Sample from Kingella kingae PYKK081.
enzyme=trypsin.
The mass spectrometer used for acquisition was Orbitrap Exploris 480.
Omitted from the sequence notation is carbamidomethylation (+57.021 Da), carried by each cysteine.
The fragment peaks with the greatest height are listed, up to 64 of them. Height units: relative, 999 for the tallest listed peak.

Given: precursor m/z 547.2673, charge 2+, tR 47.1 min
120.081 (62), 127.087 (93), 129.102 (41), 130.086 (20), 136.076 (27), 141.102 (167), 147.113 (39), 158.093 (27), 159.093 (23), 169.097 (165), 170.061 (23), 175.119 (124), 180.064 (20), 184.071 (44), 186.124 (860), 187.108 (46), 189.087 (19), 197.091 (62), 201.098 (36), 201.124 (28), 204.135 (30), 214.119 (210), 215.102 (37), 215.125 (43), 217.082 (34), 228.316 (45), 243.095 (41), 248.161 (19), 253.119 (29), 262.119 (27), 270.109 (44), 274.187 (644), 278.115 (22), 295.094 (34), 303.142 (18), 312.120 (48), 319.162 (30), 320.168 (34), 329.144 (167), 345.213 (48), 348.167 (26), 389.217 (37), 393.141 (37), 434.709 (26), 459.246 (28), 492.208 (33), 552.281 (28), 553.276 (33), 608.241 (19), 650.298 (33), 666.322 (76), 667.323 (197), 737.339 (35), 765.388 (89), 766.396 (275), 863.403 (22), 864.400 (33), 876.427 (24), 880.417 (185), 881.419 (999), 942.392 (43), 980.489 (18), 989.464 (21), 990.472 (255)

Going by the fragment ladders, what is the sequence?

Since the precursor at m/z 547.2673 has charge 2+, its neutral mass is 1092.520 Da.

y ions read from the C-terminal end; the starting point is water plus a proton (19.018):
y1 175.119: +156.101 = R
y2 274.187: +99.068 = V
y3 389.217: +115.030 = D
y4 552.281: +163.064 = Y
y5 666.322: +114.041 = N
y6 765.388: +99.066 = V
y7 880.417: +115.029 = D
Last y -> MH+ (whole peptide): 213.11 = a gap consistent with G + R, or N + V

b fragments, read from the N-terminus, starting with one proton (1.007):
b2 214.119: +213.112 = a gap consistent with G + R, or N + V
b3 329.144: +115.025 = D

Combined: [gap 213.112]DVNYDVR. These steps give only the mass of each gap.

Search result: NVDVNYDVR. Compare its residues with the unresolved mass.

Gap 213.112 -> NV (213.111)
Calculated mass 1092.520 Da; observed 1092.520 Da.

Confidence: 99%
Fragment assignments: 175.119: y1 +R, 274.187: y2 +V, 389.217: y3 +D, 552.281: y4 +Y, 666.322: y5 +N, 765.388: y6 +V, 880.417: y7 +D, 214.119: b2 +NV, 329.144: b3 +D, 158.093: y1-17, 197.091: b2-17, 312.120: b3-17, 186.124: a2, 187.108: internal VD-28, 215.102: internal VD, 278.115: internal NY, 393.141: internal NYD, 492.208: internal DVNY, 136.076: Y immonium